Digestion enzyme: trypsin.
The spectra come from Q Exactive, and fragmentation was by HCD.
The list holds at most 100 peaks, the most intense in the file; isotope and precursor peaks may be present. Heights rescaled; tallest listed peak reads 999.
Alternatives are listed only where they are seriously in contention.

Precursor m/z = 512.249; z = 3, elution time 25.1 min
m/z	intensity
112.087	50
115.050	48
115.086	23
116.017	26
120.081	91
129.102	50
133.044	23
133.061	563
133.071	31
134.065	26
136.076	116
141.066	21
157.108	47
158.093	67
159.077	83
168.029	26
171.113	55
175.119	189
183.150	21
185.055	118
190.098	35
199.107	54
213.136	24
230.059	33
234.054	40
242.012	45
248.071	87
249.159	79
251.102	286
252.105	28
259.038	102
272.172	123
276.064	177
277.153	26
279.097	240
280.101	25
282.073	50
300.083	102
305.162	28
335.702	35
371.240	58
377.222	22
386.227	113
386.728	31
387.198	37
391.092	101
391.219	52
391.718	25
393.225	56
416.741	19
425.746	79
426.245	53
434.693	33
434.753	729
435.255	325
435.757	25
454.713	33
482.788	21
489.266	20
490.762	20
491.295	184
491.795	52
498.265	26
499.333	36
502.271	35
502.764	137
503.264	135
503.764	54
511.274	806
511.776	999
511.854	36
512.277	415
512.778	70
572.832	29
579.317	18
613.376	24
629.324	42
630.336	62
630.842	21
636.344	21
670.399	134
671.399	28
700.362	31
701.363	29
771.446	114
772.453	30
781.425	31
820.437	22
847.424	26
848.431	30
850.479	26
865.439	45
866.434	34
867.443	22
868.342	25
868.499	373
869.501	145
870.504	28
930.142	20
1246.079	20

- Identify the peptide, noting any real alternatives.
  DC[+57.0215]DYLPTGNKVPR - very high, 99%

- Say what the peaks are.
  175.119 = y1; 272.172 = y2; 371.240 = y3; 499.333 = y4; 613.376 = y5; 670.399 = y6; 335.702 = y6²⁺; 771.446 = y7; 386.227 = y7²⁺; 868.499 = y8; 434.753 = y8²⁺; 491.295 = y9²⁺; 572.832 = y10²⁺; 630.336 = y11²⁺; 276.064 = b2; 391.092 = b3; 157.108 = y1-H2O; 158.093 = y1-NH3; 377.222 = y7-H2O²⁺; 425.746 = y8-H2O²⁺; 248.071 = a2; 141.066 = internal TG-H2O; 159.077 = internal TG; 171.113 = internal PT-CO; 199.107 = internal PT; 249.159 = internal YL-CO; 251.102 = internal DY-CO; 277.153 = internal YL; 279.097 = internal DY; 498.265 = internal PTGNK; 112.087 = imm(R-NH3); 133.044 = imm(C(cam)); 136.076 = imm(Y); 252.105 = internal DY-CO+i; 280.101 = internal DY+i; 386.728 = y7²⁺+i; 426.245 = y8-H2O²⁺+i; 435.255 = y8²⁺+i; 435.757 = y8²⁺+2i; 491.795 = y9²⁺+i; 630.842 = y11²⁺+i; 671.399 = y6+i; 772.453 = y7+i; 869.501 = y8+i; 870.504 = y8+2i

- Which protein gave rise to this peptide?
  Kininogen (LOC106584303, A0A1S3PBB7), residues 101 to 113.